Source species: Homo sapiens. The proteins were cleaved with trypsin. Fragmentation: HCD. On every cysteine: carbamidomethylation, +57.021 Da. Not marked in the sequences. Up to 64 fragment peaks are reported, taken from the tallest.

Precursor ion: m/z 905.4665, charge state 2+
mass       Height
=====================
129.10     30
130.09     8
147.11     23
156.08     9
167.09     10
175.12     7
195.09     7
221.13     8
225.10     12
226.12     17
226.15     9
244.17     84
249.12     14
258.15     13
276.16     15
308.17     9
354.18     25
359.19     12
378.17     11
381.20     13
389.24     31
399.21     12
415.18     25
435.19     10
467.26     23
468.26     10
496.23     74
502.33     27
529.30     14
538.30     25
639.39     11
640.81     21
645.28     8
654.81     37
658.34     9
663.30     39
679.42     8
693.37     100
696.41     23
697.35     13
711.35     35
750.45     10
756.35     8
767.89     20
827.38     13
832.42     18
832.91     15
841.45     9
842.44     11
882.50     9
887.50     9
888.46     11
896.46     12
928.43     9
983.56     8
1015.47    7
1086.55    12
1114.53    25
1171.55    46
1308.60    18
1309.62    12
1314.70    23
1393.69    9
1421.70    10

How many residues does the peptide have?
Number of residues: 16.

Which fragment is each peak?
  147.11 y1 +K
  276.16 y2 +E
  389.24 y3 +I
  502.33 y4 +L
  639.39 y5 +H
  696.41 y6 +G
  882.50 y8 +SV
  983.56 y9 +T
  1314.70 y12 +PYA
  225.10 b2 +SH
  381.20 b3 +R
  496.23 b4 +D
  756.35 b6 +PY
  827.38 b7 +A
  928.43 b8 +T
  1015.47 b9 +S
  1114.53 b10 +V
  1171.55 b11 +G
  1308.60 b12 +H
  654.81 b12(2+)
  1421.70 b13 +L
  711.35 b13(2+)
  767.89 b14(2+) +I
  832.42 b15(2+) +E
  129.10 y1-18
  130.09 y1-17
  258.15 y2-18
  896.46 parent-18(2+)
  167.09 internal GH-28
  195.09 internal GH
  308.17 internal GHL
  359.19 internal ATSV

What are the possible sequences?
SHRDPYATSVGHLIEK [near certain]